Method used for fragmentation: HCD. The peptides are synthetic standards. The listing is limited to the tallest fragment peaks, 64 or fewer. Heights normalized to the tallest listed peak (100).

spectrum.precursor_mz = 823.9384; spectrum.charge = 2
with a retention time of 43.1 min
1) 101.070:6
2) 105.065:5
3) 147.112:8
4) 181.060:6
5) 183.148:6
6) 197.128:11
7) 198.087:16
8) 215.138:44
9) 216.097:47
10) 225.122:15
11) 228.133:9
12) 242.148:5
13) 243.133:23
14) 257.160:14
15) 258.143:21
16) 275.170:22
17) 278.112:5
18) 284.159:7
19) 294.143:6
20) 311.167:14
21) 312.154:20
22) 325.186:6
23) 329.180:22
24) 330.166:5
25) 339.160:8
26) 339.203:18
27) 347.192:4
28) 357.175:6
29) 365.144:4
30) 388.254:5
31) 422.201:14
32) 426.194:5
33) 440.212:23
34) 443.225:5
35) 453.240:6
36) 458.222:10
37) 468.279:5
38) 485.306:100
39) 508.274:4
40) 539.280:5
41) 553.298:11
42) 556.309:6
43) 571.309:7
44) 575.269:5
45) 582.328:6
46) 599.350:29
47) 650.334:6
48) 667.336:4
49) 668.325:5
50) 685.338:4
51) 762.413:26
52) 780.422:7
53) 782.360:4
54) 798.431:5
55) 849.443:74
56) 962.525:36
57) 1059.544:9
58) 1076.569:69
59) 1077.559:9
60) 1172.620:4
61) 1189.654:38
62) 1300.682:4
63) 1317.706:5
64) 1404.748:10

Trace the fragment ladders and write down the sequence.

The neutral mass is 1645.862 Da for the 2+ precursor at m/z 823.9384.

y series, read from the C-terminus, beginning at water plus a proton (19.018):
y1 147.112: +128.094 = K
y2 275.170: +128.058 = Q
y3 388.254: +113.084 = L/I
y4 485.306: +97.052 = P
y5 599.350: +114.044 = N
y6 762.413: +163.063 = Y
y7 849.443: +87.030 = S
y8 962.525: +113.082 = L/I
y9 1076.569: +114.044 = N
y10 1189.654: +113.085 = L/I
y11 1317.706: +128.052 = Q
y12 1404.748: +87.042 = S
Last y -> MH+ (whole peptide): 242.12 = a gap that fits E + L/I, or K + N (order open)

b series, reading in from the N-terminus, initial value a proton (1.007):
b2 243.133: +242.126 = a gap that fits E + L/I, or K + N (order open)
b3 330.166: +87.033 = S
b4 458.222: +128.056 = Q
b5 571.309: +113.087 = L/I
b7 798.431: +227.122 = a gap that fits A + R, or L/I + N, or Q + V (order open)

Sequence with mass gaps: [gap 242.126]SQLNLSYNPLQK. Any L could be I.

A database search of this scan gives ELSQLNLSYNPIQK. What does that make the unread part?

EL accounts for the 242.126 gap (calc. 242.127).
The whole peptide comes to 1645.868 Da, against 1645.862 measured.

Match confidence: 0.99
Assignments: immonium Q 101.07 | y1+ 147.11 | int SQ-H2O 198.09 | a2+ 215.14 | int SQ 216.10 | b2-H2O+ 225.12 | int LN 228.13 | int QL 242.15 | b2+ 243.13 | y2-H2O+ 257.16 | y2-NH3+ 258.14 | y2+ 275.17 | int YN 278.11 | int LSQ-H2O 311.17 | b3-H2O+ 312.15 | int NPI 325.19 | int LSQ 329.18 | b3+ 330.17 | int PIQ 339.20 | int SYN 365.14 | y3+ 388.25 | b4-H2O+ 440.21 | int SQLN 443.23 | int NPIQ 453.24 | b4+ 458.22 | y4-NH3+ 468.28 | y4+ 485.31 | b5-H2O+ 553.30 | b5+ 571.31 | y5-NH3+ 582.33 | y5+ 599.35 | b6-H2O+ 667.34 | b6-NH3+ 668.33 | y6+ 762.41 | b7-H2O+ 780.42 | b7+ 798.43 | y7+ 849.44 | y8+ 962.53 | y9-NH3+ 1059.54 | y9+ 1076.57 | y10-NH3+ 1172.62 | y10+ 1189.65 | y11-NH3+ 1300.68 | y11+ 1317.71 | y12+ 1404.75